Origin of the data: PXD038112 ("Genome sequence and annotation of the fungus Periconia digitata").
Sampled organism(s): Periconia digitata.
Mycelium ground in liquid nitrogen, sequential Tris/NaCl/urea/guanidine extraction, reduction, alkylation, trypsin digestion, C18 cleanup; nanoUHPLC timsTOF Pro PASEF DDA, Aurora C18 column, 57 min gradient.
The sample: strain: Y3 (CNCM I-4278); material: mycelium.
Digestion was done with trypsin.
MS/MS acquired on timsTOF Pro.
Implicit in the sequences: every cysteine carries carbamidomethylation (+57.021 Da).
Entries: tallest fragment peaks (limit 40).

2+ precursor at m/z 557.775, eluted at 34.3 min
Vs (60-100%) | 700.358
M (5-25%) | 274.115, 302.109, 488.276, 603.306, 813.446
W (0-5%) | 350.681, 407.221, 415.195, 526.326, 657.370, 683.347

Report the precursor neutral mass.
It is 1113.535 Da, since (m/z − 1.00728) × 2 gives that value.

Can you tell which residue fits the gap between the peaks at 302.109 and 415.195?
The peaks are 113.086 apart, matching leucine or isoleucine (L/I) with residue mass 113.084.

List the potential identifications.
DWLPDLAER
Assignment confidence: confident

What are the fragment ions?
ion	m/z
a2	274.115
b2	302.109
y6 2+	350.681
y7 2+	407.221
b3	415.195
y4	488.276
y5	603.306
y6-NH3	683.347
y6	700.358
y7	813.446

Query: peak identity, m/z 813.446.
That's y7 at m/z 813.446, in other words the last 7 residues (LPDLAER), charge 1+.

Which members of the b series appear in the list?
b2 and b3.